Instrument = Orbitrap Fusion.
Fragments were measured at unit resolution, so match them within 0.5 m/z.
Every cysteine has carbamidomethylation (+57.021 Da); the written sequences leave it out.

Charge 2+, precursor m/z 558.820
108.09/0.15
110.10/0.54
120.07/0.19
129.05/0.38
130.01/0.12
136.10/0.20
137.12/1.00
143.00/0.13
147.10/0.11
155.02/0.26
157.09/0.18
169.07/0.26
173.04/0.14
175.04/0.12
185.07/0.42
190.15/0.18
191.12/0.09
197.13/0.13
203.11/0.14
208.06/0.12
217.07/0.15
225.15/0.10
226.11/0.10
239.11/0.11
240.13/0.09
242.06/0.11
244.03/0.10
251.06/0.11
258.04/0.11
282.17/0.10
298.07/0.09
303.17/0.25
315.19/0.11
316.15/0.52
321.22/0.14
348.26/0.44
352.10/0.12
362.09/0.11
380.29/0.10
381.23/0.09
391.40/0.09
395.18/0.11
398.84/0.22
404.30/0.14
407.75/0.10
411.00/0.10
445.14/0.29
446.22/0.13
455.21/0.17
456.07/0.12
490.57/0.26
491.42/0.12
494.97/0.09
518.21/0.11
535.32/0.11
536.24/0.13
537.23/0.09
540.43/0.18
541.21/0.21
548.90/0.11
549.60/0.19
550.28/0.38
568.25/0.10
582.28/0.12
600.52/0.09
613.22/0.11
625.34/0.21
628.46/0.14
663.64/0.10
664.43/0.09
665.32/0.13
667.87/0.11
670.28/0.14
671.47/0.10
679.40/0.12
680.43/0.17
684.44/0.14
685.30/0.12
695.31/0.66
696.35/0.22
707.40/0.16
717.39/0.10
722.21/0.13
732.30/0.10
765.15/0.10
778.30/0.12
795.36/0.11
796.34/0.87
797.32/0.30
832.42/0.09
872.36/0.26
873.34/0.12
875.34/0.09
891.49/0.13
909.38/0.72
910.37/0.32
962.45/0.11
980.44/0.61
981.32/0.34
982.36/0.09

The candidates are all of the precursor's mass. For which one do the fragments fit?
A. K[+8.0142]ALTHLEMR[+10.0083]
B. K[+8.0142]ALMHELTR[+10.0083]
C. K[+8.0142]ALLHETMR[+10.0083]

K[+8.0142]ALTHLEMR[+10.0083], candidate A. b and y ions matched to peaks: 13 for A, 10 for B and 10 for C.

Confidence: almost certain
Interpreted peaks:
mz,ion
185.07,y1
316.15,y2
445.14,y3
695.31,y5
348.26,y5++
796.34,y6
398.84,y6++
909.38,y7
980.44,y8
208.06,b2
321.22,b3
298.07,y2-H2O
778.30,y6-H2O
962.45,y8-H2O
190.15,b2-H2O
303.17,b3-H2O
541.21,y4-NH3 or b5-H2O
110.10,Imm-H
696.35,y5 M+1
797.32,y6 M+1
910.37,y7 M+1
981.32,y8 M+1